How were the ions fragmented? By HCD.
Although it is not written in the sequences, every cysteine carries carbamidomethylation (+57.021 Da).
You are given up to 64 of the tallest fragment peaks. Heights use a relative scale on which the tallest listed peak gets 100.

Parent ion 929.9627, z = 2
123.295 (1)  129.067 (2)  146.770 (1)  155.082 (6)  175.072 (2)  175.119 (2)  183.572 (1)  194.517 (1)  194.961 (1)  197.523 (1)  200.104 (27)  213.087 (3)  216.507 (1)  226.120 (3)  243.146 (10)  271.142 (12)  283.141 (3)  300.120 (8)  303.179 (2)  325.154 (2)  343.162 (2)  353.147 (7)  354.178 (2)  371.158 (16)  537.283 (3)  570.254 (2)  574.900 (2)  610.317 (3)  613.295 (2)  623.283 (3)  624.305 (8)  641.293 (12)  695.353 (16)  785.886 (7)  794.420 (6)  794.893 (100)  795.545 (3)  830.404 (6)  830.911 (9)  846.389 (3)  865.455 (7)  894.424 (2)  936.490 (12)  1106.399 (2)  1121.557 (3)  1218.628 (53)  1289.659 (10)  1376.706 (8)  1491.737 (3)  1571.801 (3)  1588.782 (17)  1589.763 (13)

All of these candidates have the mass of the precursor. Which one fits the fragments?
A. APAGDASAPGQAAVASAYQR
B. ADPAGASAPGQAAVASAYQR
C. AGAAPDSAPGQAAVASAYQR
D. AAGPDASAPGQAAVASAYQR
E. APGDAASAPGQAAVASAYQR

Option C. Matches (b and y ions) = 15 for A, 15 for B, 22 for C, 17 for D and 16 for E.

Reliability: high
Fragment ions: y1 175.119, y2 303.179, y4 537.283, y5 624.305, y6 695.353, y7 794.420, y8 865.455, y9 936.490, y11 1121.557, y12 1218.628, y13 1289.659, y14 1376.706, y15 1491.737, y16 1588.782, y16^2 794.893, y17^2 830.404, y19^2 894.424, b2 129.067, b3 200.104, b4 271.142, b7 570.254, b8 641.293, y16-18^2 785.886, b8-18 623.283, a4 243.146, a8 613.295, int PG 155.082, int PD 213.087, int APG 226.120, int PGQ 283.141, int PDS 300.120, int APGQ 354.178, int APDS 371.158, y17^2 M+1 830.911